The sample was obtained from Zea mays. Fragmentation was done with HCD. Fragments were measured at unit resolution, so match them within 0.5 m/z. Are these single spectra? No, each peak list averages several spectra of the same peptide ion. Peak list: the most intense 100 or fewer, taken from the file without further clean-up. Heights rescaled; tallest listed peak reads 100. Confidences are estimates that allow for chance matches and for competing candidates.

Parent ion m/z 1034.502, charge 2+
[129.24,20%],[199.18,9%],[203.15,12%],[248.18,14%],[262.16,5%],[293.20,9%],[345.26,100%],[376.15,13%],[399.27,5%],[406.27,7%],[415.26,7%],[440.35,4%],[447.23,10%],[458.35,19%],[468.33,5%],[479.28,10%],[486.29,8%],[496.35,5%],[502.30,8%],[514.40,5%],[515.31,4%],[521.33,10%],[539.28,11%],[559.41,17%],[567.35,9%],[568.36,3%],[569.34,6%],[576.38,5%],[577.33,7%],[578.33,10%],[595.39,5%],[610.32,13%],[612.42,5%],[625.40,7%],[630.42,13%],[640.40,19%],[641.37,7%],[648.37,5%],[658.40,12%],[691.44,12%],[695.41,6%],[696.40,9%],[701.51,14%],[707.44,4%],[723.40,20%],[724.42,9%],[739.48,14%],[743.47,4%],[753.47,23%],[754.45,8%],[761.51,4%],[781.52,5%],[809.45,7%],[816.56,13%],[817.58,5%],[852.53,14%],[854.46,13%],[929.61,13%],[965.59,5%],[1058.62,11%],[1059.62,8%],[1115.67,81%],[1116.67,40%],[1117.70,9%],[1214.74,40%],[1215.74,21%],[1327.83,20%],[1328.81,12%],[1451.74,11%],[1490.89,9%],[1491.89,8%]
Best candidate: AMMDEYLVGEIDAATIPTK
Match probability: 0.99
Modified residues: none
Elemental formula: C90H146N20O31S2
Theoretical neutral mass: 2066.9904 Da
Matched intensity: 60%
Interpreted peaks: 129.24 [y1-H2O]; 203.15 [b2]; 248.18 [y2]; 345.26 [y3]; 440.35 [y4-H2O]; 458.35 [y4]; 559.41 [y5]; 578.33 [b5]; 612.42 [y6-H2O]; 630.42 [y6]; 701.51 [y7]; 723.40 [b6-H2O]; 724.42 [b6-H2O iso1]; 816.56 [y8]; 817.58 [y8 iso1]; 854.46 [b7]; 929.61 [y9]; 1058.62 [y10]; 1059.62 [y10 iso1]; 1115.67 [y11]; 1116.67 [y11 iso1]; 1214.74 [y12]; 1215.74 [y12 iso1]; 1327.83 [y13]; 1328.81 [y13 iso1]; 1490.89 [y14]; 1491.89 [y14 iso1]